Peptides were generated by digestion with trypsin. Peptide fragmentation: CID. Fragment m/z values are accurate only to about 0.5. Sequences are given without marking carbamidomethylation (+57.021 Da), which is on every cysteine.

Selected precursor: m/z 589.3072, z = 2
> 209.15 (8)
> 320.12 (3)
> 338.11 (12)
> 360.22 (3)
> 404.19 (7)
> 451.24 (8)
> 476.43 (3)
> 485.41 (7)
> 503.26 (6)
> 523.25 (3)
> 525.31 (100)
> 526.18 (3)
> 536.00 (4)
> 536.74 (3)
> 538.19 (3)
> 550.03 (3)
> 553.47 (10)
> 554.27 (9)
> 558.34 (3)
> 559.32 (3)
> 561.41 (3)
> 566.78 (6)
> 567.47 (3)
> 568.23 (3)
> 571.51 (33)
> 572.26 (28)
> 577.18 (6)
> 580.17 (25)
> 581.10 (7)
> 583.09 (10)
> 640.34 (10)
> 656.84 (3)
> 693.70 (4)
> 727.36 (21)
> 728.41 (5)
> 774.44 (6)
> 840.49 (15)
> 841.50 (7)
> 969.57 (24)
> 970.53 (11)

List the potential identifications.
AHEISHVTQR (prob. 99%)

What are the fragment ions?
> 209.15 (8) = b2
> 320.12 (3) = b3-H2O
> 338.11 (12) = b3
> 360.22 (3) = unknown
> 404.19 (7) = y3
> 451.24 (8) = b4
> 476.43 (3) = unknown
> 485.41 (7) = unknown
> 503.26 (6) = y4
> 523.25 (3) = unknown
> 525.31 (100) = unknown
> 526.18 (3) = unknown
> 536.00 (4) = unknown
> 536.74 (3) = unknown
> 538.19 (3) = b5
> 550.03 (3) = unknown
> 553.47 (10) = unknown
> 554.27 (9) = unknown
> 558.34 (3) = unknown
> 559.32 (3) = unknown
> 561.41 (3) = unknown
> 566.78 (6) = unknown
> 567.47 (3) = unknown
> 568.23 (3) = unknown
> 571.51 (33) = unknown
> 572.26 (28) = unknown
> 577.18 (6) = unknown
> 580.17 (25) = precursor-H2O²⁺
> 581.10 (7) = unknown
> 583.09 (10) = unknown
> 640.34 (10) = y5
> 656.84 (3) = unknown
> 693.70 (4) = unknown
> 727.36 (21) = y6
> 728.41 (5) = y6 M+1
> 774.44 (6) = b7
> 840.49 (15) = y7
> 841.50 (7) = y7 M+1
> 969.57 (24) = y8
> 970.53 (11) = y8 M+1